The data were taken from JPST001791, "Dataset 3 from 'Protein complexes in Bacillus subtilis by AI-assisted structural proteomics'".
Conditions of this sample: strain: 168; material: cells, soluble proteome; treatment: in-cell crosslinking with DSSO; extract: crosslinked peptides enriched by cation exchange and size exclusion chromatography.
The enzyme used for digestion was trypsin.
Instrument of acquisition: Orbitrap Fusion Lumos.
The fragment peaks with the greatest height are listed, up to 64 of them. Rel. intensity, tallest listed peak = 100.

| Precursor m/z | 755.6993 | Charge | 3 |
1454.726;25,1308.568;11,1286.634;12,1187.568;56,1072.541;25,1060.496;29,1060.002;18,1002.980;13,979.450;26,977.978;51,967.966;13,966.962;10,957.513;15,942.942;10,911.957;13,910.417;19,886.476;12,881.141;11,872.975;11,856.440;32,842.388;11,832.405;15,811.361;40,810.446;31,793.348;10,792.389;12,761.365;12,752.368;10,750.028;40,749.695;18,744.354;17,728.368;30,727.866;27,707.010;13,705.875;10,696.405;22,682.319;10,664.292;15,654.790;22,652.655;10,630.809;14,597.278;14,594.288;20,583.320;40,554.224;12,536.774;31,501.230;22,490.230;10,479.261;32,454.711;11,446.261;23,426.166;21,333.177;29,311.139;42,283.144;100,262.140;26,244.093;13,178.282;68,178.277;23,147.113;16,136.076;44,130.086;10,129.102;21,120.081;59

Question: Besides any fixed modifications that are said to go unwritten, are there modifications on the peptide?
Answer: No reportable modification.

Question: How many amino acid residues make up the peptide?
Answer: Residue count: 19.

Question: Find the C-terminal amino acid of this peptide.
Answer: Lysine, i.e. K.

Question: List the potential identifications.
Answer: FYDQKEPAVDDFNLHIADK 99%

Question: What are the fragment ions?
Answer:
* 147.113 = y1 +K
* 262.140 = y2 +D
* 333.177 = y3 +A
* 446.261 = y4 +I
* 583.320 = y5 +H
* 696.405 = y6 +L
* 810.446 = y7 +N
* 957.513 = y8 +F
* 479.261 = y8^2
* 1072.541 = y9 +D
* 536.774 = y9^2
* 1187.568 = y10 +D
* 594.288 = y10^2
* 1286.634 = y11 +V
* 1454.726 = y13 +PA
* 727.866 = y13^2
* 792.389 = y14^2 +E
* 856.440 = y15^2 +K
* 977.978 = y17^2 +DQ
* 311.139 = b2 +FY
* 426.166 = b3 +D
* 554.224 = b4 +Q
* 682.319 = b5 +K
* 811.361 = b6 +E
* 454.711 = b7^2 +P
* 979.450 = b8 +A
* 490.230 = b8^2
* 597.278 = b10^2 +VD
* 1308.568 = b11 +D
* 654.790 = b11^2
* 910.417 = b15^2
* 966.962 = b16^2 +I
* 129.102 = y1-H2O
* 130.086 = y1-NH3
* 911.957 = y16-NH3^2
* 793.348 = b6-H2O
* 283.144 = a2
* 749.695 = prec-H2O^3
* 750.028 = prec-NH3^3
* 244.093 = int(DQ)
* 501.230 = int(DQKE)
* 120.081 = imm. F
* 136.076 = imm. Y
* 728.368 = y13^2+i

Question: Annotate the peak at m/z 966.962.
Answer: That peak, m/z 966.962, is b16^2: the first 16 residues (FYDQKEPAVDDFNLHI), charge 2+.